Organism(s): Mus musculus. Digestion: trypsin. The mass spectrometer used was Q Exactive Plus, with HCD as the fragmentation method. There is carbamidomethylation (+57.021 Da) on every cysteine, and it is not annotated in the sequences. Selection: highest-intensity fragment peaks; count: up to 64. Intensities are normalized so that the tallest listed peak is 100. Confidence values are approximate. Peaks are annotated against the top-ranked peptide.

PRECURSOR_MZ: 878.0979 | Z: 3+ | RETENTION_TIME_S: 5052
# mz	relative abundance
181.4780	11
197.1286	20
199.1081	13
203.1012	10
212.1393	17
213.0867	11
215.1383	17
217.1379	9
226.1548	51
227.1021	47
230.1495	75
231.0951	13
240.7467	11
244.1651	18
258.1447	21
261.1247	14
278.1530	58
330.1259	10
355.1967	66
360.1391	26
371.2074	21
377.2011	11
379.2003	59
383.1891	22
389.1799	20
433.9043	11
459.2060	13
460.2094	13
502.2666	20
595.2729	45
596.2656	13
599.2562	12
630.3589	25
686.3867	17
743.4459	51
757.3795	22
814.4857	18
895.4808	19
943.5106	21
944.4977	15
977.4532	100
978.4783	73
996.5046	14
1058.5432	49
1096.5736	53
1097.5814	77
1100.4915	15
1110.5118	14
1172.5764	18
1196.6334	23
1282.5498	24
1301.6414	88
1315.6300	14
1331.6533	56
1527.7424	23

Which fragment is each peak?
[(197.13, "internal PV"), (199.11, "internal EP-CO"), (203.10, "internal ET-CO"), (212.14, "internal TK-H2O"), (213.09, "internal ET-H2O"), (226.15, "b2"), (227.10, "internal EP"), (230.15, "internal TK"), (231.10, "internal ET"), (258.14, "internal EK"), (261.12, "y2-NH3"), (278.15, "y2"), (355.20, "internal PEK"), (371.21, "b3-H2O"), (379.20, "y3"), (383.19, "internal PVAD"), (389.18, "internal PYQ"), (502.27, "internal PYQL"), (595.27, "y5"), (630.36, "b5"), (686.39, "internal PYQLIA"), (743.45, "b6"), (814.49, "b7"), (943.51, "b8"), (977.45, "y9"), (1058.54, "b9"), (1172.58, "b10"), (1301.64, "b11"), (1331.65, "y12"), (1527.74, "b13")]

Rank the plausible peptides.
KPYQLIAQ(deam)DNEPEKPVADSETKM
ID confidence: 90%
Alternative assignments: KPYQLIAQDN(deam)EPEKPVADSETKM 5%
Too few site-determining ions to place the modification firmly.

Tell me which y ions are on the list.
y2, y3, y5, y9 and y12.

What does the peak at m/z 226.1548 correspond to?
The ion at m/z 226.1548 is b2, corresponding to the first 2 residues (KP), charge 1+.

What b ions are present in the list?
b2, b5, b6, b7, b8, b9, b10, b11 and b13.

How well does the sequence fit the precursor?
Taking 878.0985 as the calculated m/z, the error equals -0.7 ppm.